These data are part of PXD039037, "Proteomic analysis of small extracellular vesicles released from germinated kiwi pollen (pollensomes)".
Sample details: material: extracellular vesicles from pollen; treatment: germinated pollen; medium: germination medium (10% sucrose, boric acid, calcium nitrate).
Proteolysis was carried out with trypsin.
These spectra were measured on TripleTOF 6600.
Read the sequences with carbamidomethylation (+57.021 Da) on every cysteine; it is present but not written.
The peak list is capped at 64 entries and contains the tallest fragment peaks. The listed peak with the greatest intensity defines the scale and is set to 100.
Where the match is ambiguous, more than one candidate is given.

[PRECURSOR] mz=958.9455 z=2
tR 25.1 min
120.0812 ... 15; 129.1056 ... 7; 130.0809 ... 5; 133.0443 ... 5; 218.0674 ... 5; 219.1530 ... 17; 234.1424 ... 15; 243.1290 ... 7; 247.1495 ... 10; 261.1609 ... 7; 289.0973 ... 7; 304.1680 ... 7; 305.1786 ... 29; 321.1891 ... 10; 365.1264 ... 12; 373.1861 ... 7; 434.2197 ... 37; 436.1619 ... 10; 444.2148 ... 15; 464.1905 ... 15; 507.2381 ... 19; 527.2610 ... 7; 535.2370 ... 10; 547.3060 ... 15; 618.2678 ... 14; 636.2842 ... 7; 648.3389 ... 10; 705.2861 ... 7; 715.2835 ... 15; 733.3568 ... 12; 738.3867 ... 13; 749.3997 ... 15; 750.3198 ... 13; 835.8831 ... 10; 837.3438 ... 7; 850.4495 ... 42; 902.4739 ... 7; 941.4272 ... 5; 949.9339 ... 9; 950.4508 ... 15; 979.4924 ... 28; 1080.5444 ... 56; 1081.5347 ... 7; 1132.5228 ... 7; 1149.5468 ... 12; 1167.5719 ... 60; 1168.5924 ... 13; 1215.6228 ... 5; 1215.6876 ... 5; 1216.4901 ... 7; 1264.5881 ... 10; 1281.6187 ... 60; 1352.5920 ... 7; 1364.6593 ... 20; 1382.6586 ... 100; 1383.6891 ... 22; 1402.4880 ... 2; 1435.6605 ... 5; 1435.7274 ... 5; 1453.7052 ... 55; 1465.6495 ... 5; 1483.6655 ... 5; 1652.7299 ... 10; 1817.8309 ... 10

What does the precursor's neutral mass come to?
Evaluating 2 × (m/z − 1.00728) gives 1915.876 Da.

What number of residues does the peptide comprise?
Residue count: 18.

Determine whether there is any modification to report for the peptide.
No, none to report.

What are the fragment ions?
* 234.1424 = y2
* 305.1786 = y3
* 434.2197 = y4
* 547.3060 = y5
* 749.3997 = y7
* 850.4495 = y8
* 979.4924 = y9
* 1080.5444 = y10
* 1167.5719 = y11
* 1281.6187 = y12
* 1382.6586 = y13
* 1453.7052 = y14
* 835.8831 = y16 2+
* 1817.8309 = y17
* 304.1680 = b3
* 464.1905 = b4
* 535.2370 = b5
* 636.2842 = b6
* 750.3198 = b7
* 837.3438 = b8
* 1483.6655 = b14
* 1149.5468 = y11-H2O
* 1264.5881 = y12-NH3
* 1364.6593 = y13-H2O
* 1652.7299 = y16-H2O
* 618.2678 = b6-H2O
* 1352.5920 = b13-H2O
* 1465.6495 = b14-H2O
* 219.1530 = a2
* 507.2381 = a5
* 949.9339 = precursor-H2O 2+
* 950.4508 = precursor-NH3 2+
* 289.0973 = internal GCA
* 365.1264 = internal FGC
* 436.1619 = internal FGCA
* 120.0812 = imm. F
* 133.0443 = imm. C(cam)

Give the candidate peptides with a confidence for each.
VFGCATNSTETTTLEASK, very strong

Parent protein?
Serine/threonine-protein phosphatase 2A 55 kDa regulatory subunit B (CEY00_Acc17708, A0A2R6QFF9), residues 429 to 446; number of other genes with the same peptide: 1.

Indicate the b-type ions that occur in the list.
b3, b4, b5, b6, b7, b8 and b14.